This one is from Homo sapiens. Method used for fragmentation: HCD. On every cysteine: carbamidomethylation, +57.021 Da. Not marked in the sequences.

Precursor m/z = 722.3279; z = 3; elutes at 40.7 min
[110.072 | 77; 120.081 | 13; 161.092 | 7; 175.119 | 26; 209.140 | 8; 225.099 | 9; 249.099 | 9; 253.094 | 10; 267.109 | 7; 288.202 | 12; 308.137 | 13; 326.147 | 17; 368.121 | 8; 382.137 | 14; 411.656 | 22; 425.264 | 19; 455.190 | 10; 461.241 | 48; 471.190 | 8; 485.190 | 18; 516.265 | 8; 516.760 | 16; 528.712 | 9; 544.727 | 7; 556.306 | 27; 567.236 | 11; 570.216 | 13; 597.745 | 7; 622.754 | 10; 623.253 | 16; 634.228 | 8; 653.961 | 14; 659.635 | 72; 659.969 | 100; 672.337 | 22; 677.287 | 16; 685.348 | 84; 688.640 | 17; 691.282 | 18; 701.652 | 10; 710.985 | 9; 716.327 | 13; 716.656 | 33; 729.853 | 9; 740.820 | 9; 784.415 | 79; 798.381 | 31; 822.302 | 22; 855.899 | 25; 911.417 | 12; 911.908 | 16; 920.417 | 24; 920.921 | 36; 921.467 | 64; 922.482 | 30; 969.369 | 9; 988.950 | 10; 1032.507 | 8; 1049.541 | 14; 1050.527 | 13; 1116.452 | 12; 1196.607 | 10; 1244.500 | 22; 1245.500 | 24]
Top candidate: TSHEDHDFFQHVEMHLR (prob. 99%)
Calculated monoisotopic mass: 2163.9545 Da
Precursor mass error: +3.4 ppm
Protein match: Splicing factor 3B subunit 3 (SF3B3, Q15393)
Residues: 1133-1149
Observed mass: 2163.962 Da
Stretches of unproven order: T1-S2
Annotated peaks:
ion	m/z
imm H	110.07
imm F	120.08
a2	161.09
y1	175.12
internal SH	225.10
internal HE-18	249.10
internal DH	253.09
internal HE	267.11
y2	288.20
b3-18	308.14
b3	326.15
internal DHD	368.12
internal HED	382.14
b7(2+)	411.66
y3	425.26
b4	455.19
y7(2+)	461.24
b8(2+)	485.19
y8-18(2+)	516.27
y8-17(2+)	516.76
y4	556.31
b5	570.22
b10(2+)	622.75
y15(3+)	659.64
y15(3+) isotope	659.97
y10(2+)	672.34
y5	685.35
b11(2+)	691.28
prec-18(3+)	716.33
prec-17(3+)	716.66
y11(2+)	729.85
b12(2+)	740.82
y6	784.42
y12(2+)	798.38
b7	822.30
y13(2+)	855.90
y14-18(2+)	911.42
y14-17(2+)	911.91
y14(2+)	920.42
y14(2+) isotope	920.92
y7	921.47
b8	969.37
y15(2+)	988.95
y8-17	1032.51
y8	1049.54
b9	1116.45
y9	1196.61
b10	1244.50
b10 isotope	1245.50